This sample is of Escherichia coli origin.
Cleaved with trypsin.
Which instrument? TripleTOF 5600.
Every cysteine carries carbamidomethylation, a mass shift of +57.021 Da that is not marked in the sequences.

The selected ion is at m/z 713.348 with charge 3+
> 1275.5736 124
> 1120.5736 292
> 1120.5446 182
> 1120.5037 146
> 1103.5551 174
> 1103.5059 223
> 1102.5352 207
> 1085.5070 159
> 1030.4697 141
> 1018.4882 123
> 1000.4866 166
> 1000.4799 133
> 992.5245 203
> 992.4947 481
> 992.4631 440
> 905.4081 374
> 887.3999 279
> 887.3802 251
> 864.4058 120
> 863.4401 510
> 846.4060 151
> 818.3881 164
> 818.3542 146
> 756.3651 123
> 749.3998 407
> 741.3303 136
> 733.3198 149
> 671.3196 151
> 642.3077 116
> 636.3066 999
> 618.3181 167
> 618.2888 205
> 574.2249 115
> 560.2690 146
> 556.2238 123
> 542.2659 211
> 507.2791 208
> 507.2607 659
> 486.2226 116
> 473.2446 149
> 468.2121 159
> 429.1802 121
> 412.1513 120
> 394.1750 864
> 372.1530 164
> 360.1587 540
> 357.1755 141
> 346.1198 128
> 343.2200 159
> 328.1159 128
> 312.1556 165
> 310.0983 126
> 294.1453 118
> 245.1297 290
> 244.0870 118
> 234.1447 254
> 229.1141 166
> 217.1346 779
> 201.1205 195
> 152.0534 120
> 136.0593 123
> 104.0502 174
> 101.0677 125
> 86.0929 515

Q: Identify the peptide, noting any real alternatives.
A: MIDLSEESLQENIEICSK
ID confidence: near certain
Other possibilities: -

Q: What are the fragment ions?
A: 636.3066 = y5 | 394.1750 = y3 | 217.1346 = a2 | 507.2607 = y4 | 360.1587 = b3 | 863.4401 = y7 | 992.4631 = y8 | 749.3998 = y6 | 905.4081 = b8 | 245.1297 = b2 | 234.1447 = y2 | 887.3802 = b8-H2O | 1103.5059 = y9-NH3 | 542.2659 = b5-H2O | 1102.5352 = y9-H2O | 618.2888 = y5-H2O | 1120.5446 = y9 | 104.0502 = imm. M | 372.1530 = int. QEN | 671.3196 = b6-H2O | 846.4060 = y7-NH3 | 473.2446 = b4 | 560.2690 = b5 | 818.3542 = b7 | 357.1755 = int. ENI | 1000.4799 = b9-H2O | 1275.5736 = b11 | 1018.4882 = b9 | 486.2226 = int. ENIE

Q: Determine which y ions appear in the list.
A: y2, y3, y4, y5, y6, y7, y8 and y9.

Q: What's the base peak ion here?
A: The annotation at m/z 636.3066 is y5, which stands for the last 5 residues (EICSK), charge 1+.

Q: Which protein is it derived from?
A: Fructose-bisphosphate aldolase class 2 (fbaA, P0AB72), residues 143 to 160.